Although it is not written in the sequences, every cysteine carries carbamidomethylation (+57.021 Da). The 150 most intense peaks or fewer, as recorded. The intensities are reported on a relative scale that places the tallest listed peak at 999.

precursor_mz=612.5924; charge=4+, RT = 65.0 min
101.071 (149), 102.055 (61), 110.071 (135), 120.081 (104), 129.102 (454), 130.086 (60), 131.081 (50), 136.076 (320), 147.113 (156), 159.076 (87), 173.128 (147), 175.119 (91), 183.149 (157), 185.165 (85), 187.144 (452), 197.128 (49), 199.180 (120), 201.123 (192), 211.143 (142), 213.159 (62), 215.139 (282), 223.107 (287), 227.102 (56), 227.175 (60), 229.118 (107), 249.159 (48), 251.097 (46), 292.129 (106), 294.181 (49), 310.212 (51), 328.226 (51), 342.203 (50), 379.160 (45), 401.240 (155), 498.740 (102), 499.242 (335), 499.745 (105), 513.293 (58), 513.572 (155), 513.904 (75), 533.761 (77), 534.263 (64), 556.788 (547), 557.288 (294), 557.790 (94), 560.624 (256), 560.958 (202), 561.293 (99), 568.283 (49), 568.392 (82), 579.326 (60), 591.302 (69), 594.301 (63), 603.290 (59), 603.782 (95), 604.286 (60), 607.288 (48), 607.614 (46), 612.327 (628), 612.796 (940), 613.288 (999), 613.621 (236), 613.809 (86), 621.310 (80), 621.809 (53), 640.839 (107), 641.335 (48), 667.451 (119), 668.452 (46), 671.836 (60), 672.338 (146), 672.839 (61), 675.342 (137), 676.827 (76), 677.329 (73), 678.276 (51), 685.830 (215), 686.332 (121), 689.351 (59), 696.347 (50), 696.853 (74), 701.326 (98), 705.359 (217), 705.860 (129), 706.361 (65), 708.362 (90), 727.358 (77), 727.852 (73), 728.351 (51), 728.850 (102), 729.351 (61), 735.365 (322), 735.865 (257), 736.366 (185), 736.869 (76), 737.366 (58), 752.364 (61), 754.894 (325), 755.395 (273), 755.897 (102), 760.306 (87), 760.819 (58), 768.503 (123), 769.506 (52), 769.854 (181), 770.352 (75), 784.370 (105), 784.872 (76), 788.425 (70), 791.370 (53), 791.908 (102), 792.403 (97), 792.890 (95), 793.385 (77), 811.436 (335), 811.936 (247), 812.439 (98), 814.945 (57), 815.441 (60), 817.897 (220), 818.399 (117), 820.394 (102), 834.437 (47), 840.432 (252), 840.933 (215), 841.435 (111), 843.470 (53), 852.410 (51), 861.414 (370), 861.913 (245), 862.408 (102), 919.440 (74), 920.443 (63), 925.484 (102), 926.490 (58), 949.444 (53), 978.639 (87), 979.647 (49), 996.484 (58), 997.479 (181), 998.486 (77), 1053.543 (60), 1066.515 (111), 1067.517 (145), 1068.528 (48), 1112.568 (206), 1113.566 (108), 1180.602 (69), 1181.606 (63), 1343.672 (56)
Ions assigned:
| m/z | ion |
|---|---|
| 147.11 | y1 |
| 843.47 | y7 |
| 1112.57 | y10 |
| 556.79 | y10²⁺ |
| 621.31 | y11²⁺ |
| 685.83 | y12²⁺ |
| 735.37 | y13²⁺ |
| 791.91 | y14²⁺ |
| 840.43 | y15²⁺ |
| 560.62 | y15³⁺ |
| 594.30 | y16³⁺ |
| 667.45 | b7 |
| 768.50 | b8 |
| 978.64 | b10 |
| 129.10 | y1-H2O |
| 130.09 | y1-NH3 |
| 676.83 | y12-H2O²⁺ |
| 211.14 | b2-NH3 |
| 310.21 | internal PLV |
| 342.20 | internal LVE |
| 101.07 | imm(Q) |
| 102.06 | imm(E) |
| 557.29 | y10²⁺ isotope |
| 557.79 | y10²⁺ 2nd isotope |
| 560.96 | y15³⁺ isotope |
| 561.29 | y15³⁺ 2nd isotope |
| 621.81 | y11²⁺ isotope |
| 668.45 | b7 isotope |
| 677.33 | y12-H2O²⁺ isotope |
| 686.33 | y12²⁺ isotope |
| 735.87 | y13²⁺ isotope |
| 736.37 | y13²⁺ 2nd isotope |
| 736.87 | y13²⁺ 3rd isotope |
| 769.51 | b8 isotope |
| 792.40 | y14²⁺ isotope |
| 840.93 | y15²⁺ isotope |
| 841.44 | y15²⁺ 2nd isotope |
| 979.65 | b10 isotope |
| 1113.57 | y10 isotope |
Likeliest peptide: VKLGVAVTPLVEEPGDTQRPVDK
ID confidence: 0.90
Other contenders: -
Modifications: none | Molecular formula: C108H183N29O35 | Precursor error: -1.1 ppm | Intensity explained: 28% | Backbone bonds with an ion: 9 of 22 | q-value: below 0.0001 | Observed mass: 2446.340 Da | Order not shown by the fragments: V1-V7, P14-D16, T17-D22
Another precursor seems to contribute: TLIVEVQQHIGENTVR (3+), giving y1 175.12, b2 215.14, y6 675.34, y7 788.43, y8 925.48, y9 1053.54, y10 1181.61

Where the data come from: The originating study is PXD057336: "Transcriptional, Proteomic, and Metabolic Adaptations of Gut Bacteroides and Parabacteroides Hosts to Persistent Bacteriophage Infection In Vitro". The study asks how gut Bacteroides and Parabacteroides hosts adapt to persistent phage infection (crAss-like and other phages), allowing phage and host to coexist. Four phage-host pairs were serially co-cultured with phage, or without phage as controls, for 5 days in FAB medium, with 4 biological replicates each. Cell pellets and culture supernatants were collected at mid-log phase on day 5 for proteomics. Enzymatic digestion was performed using trypsin. Mass spectrometer Orbitrap Exploris 480, fragmentation HCD.